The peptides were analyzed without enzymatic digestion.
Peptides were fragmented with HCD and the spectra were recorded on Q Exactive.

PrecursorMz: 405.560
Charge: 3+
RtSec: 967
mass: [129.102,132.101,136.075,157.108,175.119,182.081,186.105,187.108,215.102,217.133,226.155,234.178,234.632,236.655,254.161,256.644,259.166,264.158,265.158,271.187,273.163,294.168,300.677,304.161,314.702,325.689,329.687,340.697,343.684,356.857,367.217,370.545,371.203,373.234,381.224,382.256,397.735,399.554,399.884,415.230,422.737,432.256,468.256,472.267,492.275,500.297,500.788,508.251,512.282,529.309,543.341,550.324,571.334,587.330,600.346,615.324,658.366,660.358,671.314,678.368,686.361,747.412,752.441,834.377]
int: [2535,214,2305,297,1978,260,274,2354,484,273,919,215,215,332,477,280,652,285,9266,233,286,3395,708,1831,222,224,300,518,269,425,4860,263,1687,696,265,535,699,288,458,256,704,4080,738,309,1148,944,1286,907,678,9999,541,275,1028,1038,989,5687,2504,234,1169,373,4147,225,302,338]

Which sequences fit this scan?
DVRPFAPKER [very strong]

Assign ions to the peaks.
- 175.119: y1 +R
- 304.161: y2 +E
- 432.256: y3 +K
- 529.309: y4 +P
- 265.158: y4²⁺
- 600.346: y5 +A
- 300.677: y5²⁺
- 747.412: y6 +F
- 422.737: y7²⁺ +P
- 500.788: y8²⁺ +R
- 550.324: y9²⁺ +V
- 367.217: y9³⁺
- 215.102: b2 +DV
- 371.203: b3 +R
- 186.105: b3²⁺
- 468.256: b4 +P
- 234.632: b4²⁺
- 615.324: b5 +F
- 686.361: b6 +A
- 343.684: b6²⁺
- 157.108: y1-H2O
- 415.230: y3-NH3
- 512.282: y4-NH3
- 256.644: y4-NH3²⁺
- 492.275: y8-NH3²⁺
- 187.108: a2
- 587.330: a5
- 658.366: a6
- 399.554: parent-H2O³⁺
- 399.884: parent-NH3³⁺
- 226.155: internal PK
- 254.161: internal RP
- 472.267: internal RPFA
- 500.297: internal VRPF